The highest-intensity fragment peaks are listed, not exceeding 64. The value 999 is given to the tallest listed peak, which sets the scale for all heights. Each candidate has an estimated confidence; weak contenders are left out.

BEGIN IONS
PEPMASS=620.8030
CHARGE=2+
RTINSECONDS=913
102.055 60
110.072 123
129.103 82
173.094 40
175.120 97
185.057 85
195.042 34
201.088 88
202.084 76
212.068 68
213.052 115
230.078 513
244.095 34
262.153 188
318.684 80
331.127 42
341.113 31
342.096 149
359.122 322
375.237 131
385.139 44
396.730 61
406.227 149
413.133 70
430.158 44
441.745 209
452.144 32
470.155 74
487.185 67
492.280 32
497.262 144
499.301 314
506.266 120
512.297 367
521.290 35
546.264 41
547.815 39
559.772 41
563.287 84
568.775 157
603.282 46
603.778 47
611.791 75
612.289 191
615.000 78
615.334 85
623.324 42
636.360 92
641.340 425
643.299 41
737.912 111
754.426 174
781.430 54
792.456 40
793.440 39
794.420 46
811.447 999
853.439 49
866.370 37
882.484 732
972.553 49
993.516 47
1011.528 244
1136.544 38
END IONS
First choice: DNEAGLEHLSR [0.99]
Modifications: none | Calculated mass: 1239.5844 Da | Mass error: +5.7 ppm | Bond coverage: 10 of 10 | Measured neutral mass: 1239.591 Da | Specificity: one end was not made by the enzyme
Annotation: immonium E 102.055, immonium H 110.072, EA-CO internal 173.094, y1 175.120, EA internal 201.088, a2 202.084, b2-H2O 212.068, b2-NH3 213.052, b2 230.078, NE internal 244.095, y2 262.153, a3 331.127, b3-H2O 341.113, b3-NH3 342.096, b3 359.122, y3 375.237, y7++ 406.227, b4-NH3 413.133, b4 430.158, y8++ 441.745, b5-NH3 470.155, b5 487.185, y9-H2O++ 497.262, y9++ 506.266, y4 512.297, y10++ 563.287, precursor-NH3++ 612.289, y5-H2O 623.324, y5 641.340, y6 754.426, y7-H2O 793.440, y7-NH3 794.420, y7 811.447, b8 866.370, y8 882.484, y9-H2O 993.516, y9 1011.528

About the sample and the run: The sample was taken from Desulfofundulus sp. TPOSR. Sample details: strain: TPOSR (DSM 110707); genome: GCF_011393055.1; material: cells; treatment: methanol (20 mM) as electron donor; time: mid-exponential phase. Digested with trypsin. How were the spectra acquired? On Orbitrap Exploris 480, using HCD.